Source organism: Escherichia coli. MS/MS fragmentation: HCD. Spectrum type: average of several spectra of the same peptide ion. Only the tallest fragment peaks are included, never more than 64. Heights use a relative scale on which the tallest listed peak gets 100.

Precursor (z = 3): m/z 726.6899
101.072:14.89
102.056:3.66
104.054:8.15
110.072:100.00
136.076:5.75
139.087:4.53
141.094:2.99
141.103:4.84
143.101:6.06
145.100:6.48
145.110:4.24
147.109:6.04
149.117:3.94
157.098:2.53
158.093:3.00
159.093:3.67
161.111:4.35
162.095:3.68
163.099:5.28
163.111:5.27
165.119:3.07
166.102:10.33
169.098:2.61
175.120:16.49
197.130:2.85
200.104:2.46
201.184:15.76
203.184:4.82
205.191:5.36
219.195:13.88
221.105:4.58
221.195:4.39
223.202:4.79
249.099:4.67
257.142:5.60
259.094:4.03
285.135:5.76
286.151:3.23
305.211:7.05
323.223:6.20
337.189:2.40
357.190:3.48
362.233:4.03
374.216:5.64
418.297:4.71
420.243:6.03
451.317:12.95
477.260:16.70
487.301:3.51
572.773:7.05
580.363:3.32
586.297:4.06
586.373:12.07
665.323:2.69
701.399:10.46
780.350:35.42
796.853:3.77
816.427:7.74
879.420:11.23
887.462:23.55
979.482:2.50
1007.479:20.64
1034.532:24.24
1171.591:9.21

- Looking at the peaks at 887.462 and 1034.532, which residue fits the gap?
  The gap is 147.070, which matches phenylalanine (F), residue mass 147.068.

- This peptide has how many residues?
  Residue count: 17.

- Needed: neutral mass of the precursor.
  Using (m/z − 1.00728) × 3, the mass is 2177.048 Da.

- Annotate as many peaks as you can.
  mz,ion
110.072,imm H
780.350,b5
1034.532,y9
887.462,y8
1007.479,b7
477.260,b2
175.120,y1
101.072,imm Q
586.373,y5
879.420,b6
701.399,y6
1171.591,y10
104.054,imm M
816.427,y7
305.211,whole tag
572.773,b8^2
285.135,internal-HF
374.216,y3
257.142,internal-HF-CO
586.297,y10^2
362.233,b1
796.853,b12^2
487.301,y4
357.190,y3-NH3
286.151,y2-NH3
158.093,y1-NH3
665.323,b4
979.482,a7
200.104,internal-AQ

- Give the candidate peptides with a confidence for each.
  [iTRAQ8plex]-GDMGDVQHFADDVIAQR (99%)

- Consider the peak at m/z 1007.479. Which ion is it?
  The signal at m/z 1007.479 corresponds to b7, namely the first 7 residues (GDMGDVQ), charge 1+.

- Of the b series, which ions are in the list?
  b1, b2, b4, b5, b6, b7, b8 and b12.

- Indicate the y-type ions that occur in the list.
  y1, y3, y4, y5, y6, y7, y8, y9 and y10.

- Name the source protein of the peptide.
  Nickel-responsive regulator (nikR, P0A6Z6), residues 103 to 119.